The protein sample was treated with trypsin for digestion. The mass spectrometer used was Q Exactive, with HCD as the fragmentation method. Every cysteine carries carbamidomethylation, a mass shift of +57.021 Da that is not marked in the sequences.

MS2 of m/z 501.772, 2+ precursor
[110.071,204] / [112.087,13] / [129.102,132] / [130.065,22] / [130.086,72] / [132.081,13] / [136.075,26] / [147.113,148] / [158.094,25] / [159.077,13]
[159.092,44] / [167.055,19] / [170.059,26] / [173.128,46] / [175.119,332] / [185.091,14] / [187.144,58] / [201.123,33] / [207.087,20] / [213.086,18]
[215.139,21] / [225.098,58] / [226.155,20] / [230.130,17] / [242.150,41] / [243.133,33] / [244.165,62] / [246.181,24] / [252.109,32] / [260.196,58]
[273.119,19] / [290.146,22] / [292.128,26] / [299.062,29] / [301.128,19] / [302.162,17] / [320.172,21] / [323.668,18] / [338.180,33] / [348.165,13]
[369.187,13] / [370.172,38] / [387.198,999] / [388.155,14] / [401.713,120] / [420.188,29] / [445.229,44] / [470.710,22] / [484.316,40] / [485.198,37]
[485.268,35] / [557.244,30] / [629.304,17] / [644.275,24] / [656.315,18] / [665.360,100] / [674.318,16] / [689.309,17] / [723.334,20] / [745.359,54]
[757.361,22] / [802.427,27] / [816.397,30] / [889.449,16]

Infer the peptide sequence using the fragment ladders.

The precursor, m/z 501.772 with charge state 2+, has neutral mass 1001.529 Da.

y series, reading in from the C-terminus, initial value water plus a proton (19.018):
y1 147.113: +128.095 = K
y2 246.181: +99.068 = V
y? 665.360: +419.179 = a gap, left open
y? 802.427: +137.067 = H
y? 889.449: +87.022 = S
From the final y ion to the full peptide (MH+): 113.09 = L/I

Start at 1.007 (a proton) and follow the b series from the N-terminus:
b2 201.123: +200.116 = a gap that fits L/I + S, or T + V (order open)
b3 338.180: +137.057 = H
b5 629.304: +291.124 = a gap that fits Q + Y (order open)
b6 757.361: +128.057 = Q
From the final b ion to the whole peptide (MH+ minus water): 227.17 = a gap that fits K + V (order open)

Result: LSH[gap 291.124]QVK, incomplete where a mass is shown. L = Leu or Ile.

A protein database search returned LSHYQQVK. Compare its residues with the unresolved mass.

291.124 Da is YQ, whose residues add up to 291.122.
Calculated mass 1001.529 Da; observed 1001.529 Da.

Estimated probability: 99%
Interpreted peaks: 110.07: imm(H); 147.11: y1; 129.10: y1-H2O; 401.71: y6++; 665.36: y5; 130.09: y1-NH3; 173.13: a2; 445.23: y7++; 485.27: y4-NH3; 338.18: b3; 201.12: b2; 557.24: int HYQQ; 420.19: int YQQ; 802.43: y6; 136.08: imm(Y); 246.18: y2; 757.36: b6; 320.17: b3-H2O; 629.30: b5; 889.45: y7